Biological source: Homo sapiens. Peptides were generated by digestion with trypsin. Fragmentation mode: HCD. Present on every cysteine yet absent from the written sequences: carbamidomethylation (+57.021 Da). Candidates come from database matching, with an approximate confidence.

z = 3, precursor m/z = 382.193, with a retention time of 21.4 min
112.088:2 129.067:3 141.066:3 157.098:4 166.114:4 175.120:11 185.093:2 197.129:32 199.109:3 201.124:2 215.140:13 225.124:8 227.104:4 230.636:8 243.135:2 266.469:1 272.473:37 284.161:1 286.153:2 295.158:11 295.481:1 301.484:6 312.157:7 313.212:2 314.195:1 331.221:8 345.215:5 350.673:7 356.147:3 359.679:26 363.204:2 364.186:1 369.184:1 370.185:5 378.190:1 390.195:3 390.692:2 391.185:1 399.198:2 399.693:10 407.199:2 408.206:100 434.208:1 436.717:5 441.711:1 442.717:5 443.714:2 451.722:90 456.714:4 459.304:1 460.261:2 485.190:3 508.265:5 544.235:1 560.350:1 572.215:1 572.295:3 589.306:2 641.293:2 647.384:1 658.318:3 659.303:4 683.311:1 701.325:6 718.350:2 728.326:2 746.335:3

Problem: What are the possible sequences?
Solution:
* ELSPEEERR (99%)

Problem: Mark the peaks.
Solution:
y6^2 408.206
y7^2 451.722
y6^3 272.473
y5^2 359.679
a2 215.140
y1 175.120
y4^2 295.158
y6-17^2 399.693
y3^2 230.636
b2-18 225.124
y2 331.221
b3-18 312.157
y5-18^2 350.673
y5-17 701.325
y7^3 301.484
y8^2 508.265
y7-18^2 442.717
int. PE 227.104
int. SP-28 157.098
y2^2 166.114
int. PE-28 199.109
int. PEE 356.147
int. PEEE 485.190
y3 460.261
int. SP 185.093
Imm-R-17 112.088
int. PEEER 641.293
y5 718.350
y4 589.306
y6-18^2 399.198
b2 243.135
int. LS 201.124
y2-18 313.212
y4-18^2 286.153
y2-17 314.195
int. EEER 544.235